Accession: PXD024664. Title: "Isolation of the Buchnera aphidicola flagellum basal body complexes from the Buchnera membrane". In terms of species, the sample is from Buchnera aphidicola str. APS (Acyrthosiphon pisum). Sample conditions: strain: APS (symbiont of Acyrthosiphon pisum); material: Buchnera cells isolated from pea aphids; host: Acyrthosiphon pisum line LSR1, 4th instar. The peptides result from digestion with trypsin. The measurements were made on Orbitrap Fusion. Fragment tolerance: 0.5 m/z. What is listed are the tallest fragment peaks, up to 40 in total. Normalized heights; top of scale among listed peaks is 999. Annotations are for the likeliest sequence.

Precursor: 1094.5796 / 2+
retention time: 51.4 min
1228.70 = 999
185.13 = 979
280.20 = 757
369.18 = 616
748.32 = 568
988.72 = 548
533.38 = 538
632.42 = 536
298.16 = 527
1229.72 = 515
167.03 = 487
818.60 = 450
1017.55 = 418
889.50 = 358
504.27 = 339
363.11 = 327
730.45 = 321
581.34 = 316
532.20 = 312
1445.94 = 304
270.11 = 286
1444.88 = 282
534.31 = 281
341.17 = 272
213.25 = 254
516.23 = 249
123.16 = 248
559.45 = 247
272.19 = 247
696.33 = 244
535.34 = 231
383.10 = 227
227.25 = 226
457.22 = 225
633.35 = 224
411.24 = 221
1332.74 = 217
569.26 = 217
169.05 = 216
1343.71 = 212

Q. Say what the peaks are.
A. a2 at 185.13; b2 at 213.25; y3 at 363.11; y5-NH3 at 516.23; y5 at 533.38; b6 at 581.34; y6 at 632.42; y6 iso1 at 633.35; y7 at 818.60; y8 at 889.50; y18(2+) at 988.72; y11 at 1228.70; y11 iso1 at 1229.72; y12 at 1343.71; y13 at 1444.88; y13 iso1 at 1445.94

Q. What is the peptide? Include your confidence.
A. VIPSIAYTDPEIAWVGLSEK, 99%

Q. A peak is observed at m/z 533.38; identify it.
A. You are looking at y5 at m/z 533.38, which corresponds to the last 5 residues (GLSEK), charge 1+.

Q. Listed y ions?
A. y3, y5, y6, y7, y8, y11, y12, y13 and y18.